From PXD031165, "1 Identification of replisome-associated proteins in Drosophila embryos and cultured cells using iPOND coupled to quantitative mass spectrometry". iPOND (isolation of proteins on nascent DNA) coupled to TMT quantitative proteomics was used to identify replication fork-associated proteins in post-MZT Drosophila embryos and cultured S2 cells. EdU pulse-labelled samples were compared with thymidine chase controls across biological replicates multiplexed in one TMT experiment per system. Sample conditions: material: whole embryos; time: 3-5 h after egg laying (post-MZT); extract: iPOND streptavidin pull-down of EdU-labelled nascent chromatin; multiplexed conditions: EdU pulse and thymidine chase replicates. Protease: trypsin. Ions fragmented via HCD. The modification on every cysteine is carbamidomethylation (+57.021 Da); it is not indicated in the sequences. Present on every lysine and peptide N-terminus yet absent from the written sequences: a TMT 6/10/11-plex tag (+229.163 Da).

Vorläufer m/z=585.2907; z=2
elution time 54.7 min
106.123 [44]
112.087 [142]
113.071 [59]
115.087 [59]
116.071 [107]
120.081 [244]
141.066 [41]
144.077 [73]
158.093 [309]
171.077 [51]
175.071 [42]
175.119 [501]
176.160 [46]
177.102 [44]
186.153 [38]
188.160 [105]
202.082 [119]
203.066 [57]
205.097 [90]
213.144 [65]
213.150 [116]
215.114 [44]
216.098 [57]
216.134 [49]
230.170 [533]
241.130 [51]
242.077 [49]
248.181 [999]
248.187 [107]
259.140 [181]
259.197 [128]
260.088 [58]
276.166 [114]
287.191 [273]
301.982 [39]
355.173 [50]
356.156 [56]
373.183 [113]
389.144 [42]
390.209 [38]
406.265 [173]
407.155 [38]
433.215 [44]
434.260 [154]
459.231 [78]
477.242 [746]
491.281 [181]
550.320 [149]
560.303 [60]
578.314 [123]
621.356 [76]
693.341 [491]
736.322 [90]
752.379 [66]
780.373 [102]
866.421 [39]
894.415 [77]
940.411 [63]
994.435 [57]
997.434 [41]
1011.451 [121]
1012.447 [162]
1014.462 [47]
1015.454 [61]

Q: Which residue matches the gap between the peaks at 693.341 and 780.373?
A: The residue matching the gap of 87.032 is serine (S), residue mass 87.032.

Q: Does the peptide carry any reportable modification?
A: Modifications to report: none.

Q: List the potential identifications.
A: GFGSDSNTR, 99%

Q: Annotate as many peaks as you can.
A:
ion	m/z
y1	175.119
y2	276.166
y3	390.209
y4	477.242
y7	736.322
b1	287.191
b2	434.260
b3	491.281
b4	578.314
b5	693.341
b6	780.373
b7	894.415
y1-NH3	158.093
y2-NH3	259.140
y3-NH3	373.183
y4-H2O	459.231
b4-H2O	560.303
a1	259.197
a2	406.265
a4	550.320
a6	752.379
a7	866.421
int. SD-CO	175.071
int. FG-CO	177.102
int. SN	202.082
int. SD	203.066
int. FG	205.097
int. NT	216.098
int. GSD-H2O	242.077
int. GSD	260.088
int. FGSD	407.155
R-NH3 immonium	112.087
F immonium	120.081
tag ion	230.170

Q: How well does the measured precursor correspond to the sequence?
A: Since the calculated m/z is 585.2911, the error works out to -0.6 ppm.